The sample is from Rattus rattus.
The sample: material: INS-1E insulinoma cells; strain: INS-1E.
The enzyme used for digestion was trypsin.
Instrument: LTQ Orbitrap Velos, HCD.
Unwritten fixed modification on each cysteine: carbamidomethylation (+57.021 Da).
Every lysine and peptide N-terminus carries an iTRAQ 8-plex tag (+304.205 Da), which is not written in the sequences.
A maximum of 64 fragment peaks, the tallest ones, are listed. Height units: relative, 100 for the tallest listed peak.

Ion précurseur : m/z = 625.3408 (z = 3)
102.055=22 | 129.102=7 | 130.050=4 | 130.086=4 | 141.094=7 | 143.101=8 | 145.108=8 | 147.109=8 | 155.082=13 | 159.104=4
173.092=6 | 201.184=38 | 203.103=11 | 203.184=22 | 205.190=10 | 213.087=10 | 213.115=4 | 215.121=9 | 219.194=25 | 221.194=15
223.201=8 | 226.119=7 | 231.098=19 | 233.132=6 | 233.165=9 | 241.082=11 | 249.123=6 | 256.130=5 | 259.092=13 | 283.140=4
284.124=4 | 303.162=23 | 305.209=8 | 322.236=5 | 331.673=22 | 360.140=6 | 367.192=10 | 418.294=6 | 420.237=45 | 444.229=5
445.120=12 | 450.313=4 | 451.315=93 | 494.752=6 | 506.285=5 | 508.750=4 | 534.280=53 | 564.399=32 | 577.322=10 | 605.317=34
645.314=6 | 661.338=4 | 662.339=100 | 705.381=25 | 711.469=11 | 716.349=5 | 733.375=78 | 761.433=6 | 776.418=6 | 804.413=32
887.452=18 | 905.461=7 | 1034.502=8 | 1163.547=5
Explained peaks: {"y1 +K": 451.315, "y2 +I": 564.399, "y3 +F": 711.469, "b1 +D": 420.237, "b2 +N": 534.280, "b3 +A": 605.317, "b4 +G": 662.339, "b5 +A": 733.375, "b6 +A": 804.413, "b7 +T": 905.461, "b8 +E": 1034.502, "b9 +E": 1163.547, "b4-NH3": 645.314, "b5-NH3": 716.349, "b7-H2O": 887.452, "a2": 506.285, "a3": 577.322, "a5": 705.381, "a6": 776.418, "internal AT-H2O": 155.082, "internal AT": 173.092, "internal TE-CO": 203.103, "internal TE-H2O": 213.087, "internal TE": 231.098, "internal EE-H2O": 241.082, "internal EE": 259.092, "internal TEE": 360.140, "Imm-E": 102.055, "tag ion": 305.209}
Assignment: DNAGAATEEFIK
Match probability: 99%
Modified residues: only the fixed ones
Chemical formula: C68[13C]14H132N20[15N]2O27
Monoisotopic mass: 1873.0043 Da
Explained intensity: 68%
Cleavages seen: 11 of 11
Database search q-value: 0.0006
From protein: Fructose-bisphosphate aldolase C (Aldoc, P09117)
Protein positions: 319-330
Neutral mass: 1873.001 Da